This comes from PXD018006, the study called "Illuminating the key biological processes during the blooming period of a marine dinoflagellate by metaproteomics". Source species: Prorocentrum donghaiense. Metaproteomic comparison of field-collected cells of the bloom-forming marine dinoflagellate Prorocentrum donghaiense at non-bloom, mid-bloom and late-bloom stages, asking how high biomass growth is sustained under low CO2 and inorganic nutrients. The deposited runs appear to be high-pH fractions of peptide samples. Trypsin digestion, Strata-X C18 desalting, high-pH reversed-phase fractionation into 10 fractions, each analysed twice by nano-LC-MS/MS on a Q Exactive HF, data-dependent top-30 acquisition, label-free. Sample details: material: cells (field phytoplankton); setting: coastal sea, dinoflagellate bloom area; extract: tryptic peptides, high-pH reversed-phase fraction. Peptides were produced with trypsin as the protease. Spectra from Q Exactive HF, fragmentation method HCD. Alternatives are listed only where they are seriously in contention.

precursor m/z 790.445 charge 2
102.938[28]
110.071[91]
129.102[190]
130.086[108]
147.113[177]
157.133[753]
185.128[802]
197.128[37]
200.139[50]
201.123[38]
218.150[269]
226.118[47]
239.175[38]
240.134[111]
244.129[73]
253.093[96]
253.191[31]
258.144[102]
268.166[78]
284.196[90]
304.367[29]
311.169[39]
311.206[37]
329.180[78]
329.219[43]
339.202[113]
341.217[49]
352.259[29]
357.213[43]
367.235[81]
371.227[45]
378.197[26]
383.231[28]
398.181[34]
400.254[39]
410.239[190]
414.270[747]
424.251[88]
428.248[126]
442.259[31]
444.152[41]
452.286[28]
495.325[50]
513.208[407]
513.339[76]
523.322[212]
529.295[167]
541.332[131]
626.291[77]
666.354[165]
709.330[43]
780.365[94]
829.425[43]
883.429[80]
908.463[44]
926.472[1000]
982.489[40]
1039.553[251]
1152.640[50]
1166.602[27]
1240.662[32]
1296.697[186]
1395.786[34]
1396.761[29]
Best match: AIVGSLLPYHDPVAK (uncertain) or ALVGSLLPYHDPVAK (uncertain)
These differ only by I and L, which have the same mass.
Precursor neutral mass: 1578.875 Da
Peak labels for the leading candidate: y8 at 926.472, b2 at 185.128, a2 at 157.133, y4 at 414.270, int. PYHD at 513.208, y2 at 218.150, y9 at 1039.553, b6-18 at 523.322, b5-18 at 410.239, y1-18 at 129.102, y12 at 1296.697, y1 at 147.113, y5 at 529.295, y6 at 666.354, b6 at 541.332, b5 at 428.248, int. GSL-18 at 240.134, y1-17 at 130.086, int. GSL at 258.144, int. HD at 253.093, immonium H at 110.071, b3 at 284.196, int. PVA at 268.166, a6 at 513.339, int. VGS at 244.129, y10 at 1152.640, y2-18 at 200.139, b4 at 341.217, int. VGS-18 at 226.118, int. GSLL at 371.227, y8-18 at 908.463, int. IVGS at 357.213, y7 at 829.425, int. PYHDPV at 709.330, a5 at 400.254, y2-17 at 201.123, int. PV at 197.128, int. PYH at 398.181, b11 at 1166.602